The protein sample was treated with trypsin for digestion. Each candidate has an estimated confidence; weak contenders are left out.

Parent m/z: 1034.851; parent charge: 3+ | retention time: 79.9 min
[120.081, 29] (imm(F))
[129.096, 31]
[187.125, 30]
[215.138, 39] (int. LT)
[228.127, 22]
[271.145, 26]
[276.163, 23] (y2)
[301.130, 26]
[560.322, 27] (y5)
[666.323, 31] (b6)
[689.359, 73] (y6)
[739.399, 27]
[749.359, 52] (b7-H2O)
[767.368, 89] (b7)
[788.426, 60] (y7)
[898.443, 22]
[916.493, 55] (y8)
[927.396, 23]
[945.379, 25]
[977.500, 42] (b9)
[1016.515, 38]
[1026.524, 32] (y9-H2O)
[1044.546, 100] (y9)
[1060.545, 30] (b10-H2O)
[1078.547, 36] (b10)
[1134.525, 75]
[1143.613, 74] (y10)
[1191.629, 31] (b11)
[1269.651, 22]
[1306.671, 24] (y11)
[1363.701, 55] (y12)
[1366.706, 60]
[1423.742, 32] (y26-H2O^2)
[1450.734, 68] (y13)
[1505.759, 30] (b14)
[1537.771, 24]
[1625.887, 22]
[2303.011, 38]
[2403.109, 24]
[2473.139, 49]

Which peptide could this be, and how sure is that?
- THLQDATPLTLGQEFSGYVQQVENGITR (prob. 0.99)

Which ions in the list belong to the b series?
b6, b7, b9, b10, b11 and b14.

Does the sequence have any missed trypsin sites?
None were missed.

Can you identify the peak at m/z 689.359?
Identity of m/z 689.359: y6 - the last 6 residues (ENGITR), charge 1+.

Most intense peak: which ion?
The ion y9 accounts for m/z 1044.546: the last 9 residues (QQVENGITR), charge 1+.